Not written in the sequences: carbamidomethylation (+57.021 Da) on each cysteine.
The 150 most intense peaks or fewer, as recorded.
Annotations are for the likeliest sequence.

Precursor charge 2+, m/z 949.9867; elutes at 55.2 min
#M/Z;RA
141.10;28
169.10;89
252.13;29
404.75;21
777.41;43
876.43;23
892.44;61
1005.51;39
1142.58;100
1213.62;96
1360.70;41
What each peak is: 777.41 (y7) | 892.44 (y8 +D) | 1005.51 (y9 +L) | 1142.58 (y10 +H) | 1213.62 (y11 +A) | 1360.70 (y12 +F) | 169.10 (b2 +PA) | 876.43 (b9-H2O) | 141.10 (a2)
ID: PAPATTFAHLDATTELSR
Assignment confidence: good, 90%
Modified residues: none | Precursor error: +2.9 ppm | Bond coverage: 7 of 17 | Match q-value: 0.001 | Measured neutral mass: 1897.959 Da

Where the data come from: Sample species: Microbacterium sp. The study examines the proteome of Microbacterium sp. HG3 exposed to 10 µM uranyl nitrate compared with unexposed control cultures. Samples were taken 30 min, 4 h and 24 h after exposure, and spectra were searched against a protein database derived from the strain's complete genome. Proteolysis was carried out with trypsin. Instrument used: Q Exactive HF.